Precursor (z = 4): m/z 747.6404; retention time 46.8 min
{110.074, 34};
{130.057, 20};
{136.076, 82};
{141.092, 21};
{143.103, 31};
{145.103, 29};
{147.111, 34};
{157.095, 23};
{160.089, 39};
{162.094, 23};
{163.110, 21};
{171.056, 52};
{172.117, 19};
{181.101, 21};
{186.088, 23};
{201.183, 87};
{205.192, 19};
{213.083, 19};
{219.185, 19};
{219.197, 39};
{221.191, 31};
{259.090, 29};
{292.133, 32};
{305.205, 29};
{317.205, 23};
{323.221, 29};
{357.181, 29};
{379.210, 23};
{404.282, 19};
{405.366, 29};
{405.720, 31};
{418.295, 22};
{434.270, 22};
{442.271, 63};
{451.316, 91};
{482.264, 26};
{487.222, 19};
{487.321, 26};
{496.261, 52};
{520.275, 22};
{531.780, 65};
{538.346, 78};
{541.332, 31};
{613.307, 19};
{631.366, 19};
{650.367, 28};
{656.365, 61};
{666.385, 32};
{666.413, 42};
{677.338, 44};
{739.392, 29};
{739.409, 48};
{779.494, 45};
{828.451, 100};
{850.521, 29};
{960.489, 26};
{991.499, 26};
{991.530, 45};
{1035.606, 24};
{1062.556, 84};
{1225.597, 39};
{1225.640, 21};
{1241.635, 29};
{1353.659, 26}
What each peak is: y1 +K[iTRAQ8plex] 451.316 | y2 +S 538.346 | y3 +Q 666.413 | y4 +I 779.494 | y5 +A 850.521 | y7 +GQ 1035.606 | b1 +[iTRAQ8plex]-H 442.271 | b2 +V 541.332 | b3 +D 656.365 | b4++ +T 379.210 | b5 +A 828.451 | b6 +Y 991.530 | b6++ 496.261 | b7 +A 1062.556 | b7++ 531.780 | b8 +Y 1225.597 | b8++ 613.307 | b9 +Q 1353.659 | b9++ 677.338 | b4-H2O 739.409 | b5-H2O++ 405.720 | int GQ 186.088 | int EE 259.090 | immonium H 110.074 | immonium Y 136.076
Peptide: [iTRAQ8plex]-HVDTAYAYQVEEEIGQAIQSK[iTRAQ8plex], 99%
Molecular formula: C118[13C]14H207N33[15N]2O43; Theoretical neutral mass: 2986.5497 Da; Explained intensity: 53%; Cleavages seen: 15 of 20

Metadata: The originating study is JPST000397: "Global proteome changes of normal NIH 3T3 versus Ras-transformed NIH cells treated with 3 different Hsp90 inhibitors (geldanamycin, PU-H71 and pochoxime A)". The sample derives from Mus musculus. Sample details: material: cultured fibroblast cells; time: 24 h treatment; medium: DMEM with 10% fetal bovine serum; mixed in run: normal NIH-3T3 and Ras-transformed NIH-3T3 cells treated with vehicle (DMSO), geldanamycin, PU-H71 or pochoxime A. Enzyme used for proteolysis: trypsin. MS instrument: TripleTOF 5600.